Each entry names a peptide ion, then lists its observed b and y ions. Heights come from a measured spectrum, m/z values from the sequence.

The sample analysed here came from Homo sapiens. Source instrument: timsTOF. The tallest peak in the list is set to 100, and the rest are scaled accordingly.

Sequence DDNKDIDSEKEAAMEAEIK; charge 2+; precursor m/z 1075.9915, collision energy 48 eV
460.28:42 "y4"
701.31:45 "b6"
720.36:100 "y6"
791.40:59 "y7"
862.43:54 "y8"

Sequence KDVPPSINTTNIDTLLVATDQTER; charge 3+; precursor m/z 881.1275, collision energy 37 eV
343.20:49 "b3"
405.21:46 "y3"
533.27:57 "y4"
640.85:100 "b12 2+"
648.29:7 "y5"
681.35:41 "y12 2+"
737.42:42 "b7"
748.88:43 "b14 2+"
749.34:21 "y6"
805.43:19 "b15 2+"
820.38:44 "y7"
911.50:70 "b17 2+"
919.45:15 "y8"
947.02:41 "b18 2+"
1053.56:36 "b10"
1167.60:18 "b11"

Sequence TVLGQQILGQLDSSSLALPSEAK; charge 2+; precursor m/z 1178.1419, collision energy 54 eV
434.22:56 "y4"
499.29:57 "b5"
531.28:63 "y5"
627.35:40 "b6"
644.36:66 "y6"
715.40:51 "y7"
740.43:100 "b7"
828.48:23 "y8"
853.51:33 "b8"
915.51:26 "y9"
1038.59:47 "b10"
1089.58:8 "y11"
1151.68:23 "b11"
1204.61:23 "y12"
1317.69:42 "y13"
1502.77:11 "y15"

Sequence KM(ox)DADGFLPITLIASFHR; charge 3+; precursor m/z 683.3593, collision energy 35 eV
391.16:63 "b7 2+"
391.16:27 "b3"
447.70:59 "b8 2+"
459.25:67 "y3"
472.77:19 "y8 2+"
546.28:100 "y4"
577.23:33 "b5"
577.84:67 "y10 2+"
603.30:29 "b11 2+"
617.32:90 "y5"
634.25:33 "b6"
634.38:32 "y11 2+"
730.40:38 "y6"
781.32:75 "b7"
843.48:45 "y7"
894.40:52 "b8"
944.53:67 "y8"
1104.54:17 "b10"
1154.67:31 "y10"

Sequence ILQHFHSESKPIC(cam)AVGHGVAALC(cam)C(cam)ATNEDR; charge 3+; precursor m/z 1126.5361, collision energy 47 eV
639.36:85 "b5"
776.42:66 "b6"
815.86:100 "y15 2+"
1085.05:89 "b20 2+"
1085.99:26 "y20 2+"
1209.50:28 "y10"
1304.67:53 "b11"

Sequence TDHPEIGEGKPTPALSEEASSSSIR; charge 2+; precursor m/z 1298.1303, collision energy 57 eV
462.27:78 "y4"
580.24:64 "b5"
693.32:88 "b6"
879.38:56 "b8"
965.45:100 "y9"
1064.50:64 "b10"
1262.60:56 "b12"
1543.78:81 "b15"

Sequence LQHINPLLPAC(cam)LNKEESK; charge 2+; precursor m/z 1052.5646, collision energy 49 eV
379.21:93 "b3"
492.23:66 "y4"
492.29:52 "b4"
606.34:100 "b5"
620.32:71 "y5"
816.47:26 "b7"
929.56:47 "b8"
1175.57:21 "y10"
1498.79:20 "y13"

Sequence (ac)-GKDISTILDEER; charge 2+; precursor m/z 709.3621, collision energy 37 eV
228.13:100 "b2"
304.16:44 "y2"
343.16:95 "b3"
433.20:49 "y3"
456.25:70 "b4"
548.23:55 "y4"
644.33:21 "b6"
661.32:38 "y5"
774.40:43 "y6"
875.45:59 "y7"
962.48:64 "y8"
1075.56:37 "y9"
1190.59:55 "y10"

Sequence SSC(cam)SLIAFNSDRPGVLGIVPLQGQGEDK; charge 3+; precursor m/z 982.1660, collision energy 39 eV
335.10:56 "b3"
422.13:56 "b4"
486.24:96 "y9 2+"
535.22:86 "b5"
592.32:60 "y11 2+"
633.28:91 "y6"
648.30:49 "b6"
677.37:70 "y13 2+"
719.34:27 "b7"
761.34:29 "y7"
866.41:61 "b8"
874.43:57 "y8"
881.43:44 "b17 2+"
881.99:50 "y17 2+"
937.98:77 "b18 2+"
939.51:73 "y18 2+"
971.48:65 "y9"
980.45:25 "b9"
983.02:29 "y19 2+"
987.51:45 "b19 2+"
1036.04:68 "b20 2+"
1040.05:41 "y20 2+"
1070.55:46 "y10"
1113.58:73 "y21 2+"
1149.10:100 "y22 2+"
1205.64:38 "y23 2+"
1240.65:8 "y12"
1249.15:88 "b24 2+"

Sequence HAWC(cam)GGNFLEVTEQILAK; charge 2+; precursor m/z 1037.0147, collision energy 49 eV
395.18:69 "b3"
555.21:14 "b4"
572.38:70 "y5"
612.23:61 "b5"
669.26:77 "b6"
701.42:93 "y6"
783.30:74 "b7"
802.47:100 "y7"
901.54:77 "y8"
1030.58:47 "y9"
1043.45:27 "b9"
1172.49:81 "b10"
1271.56:93 "b11"
1290.73:40 "y11"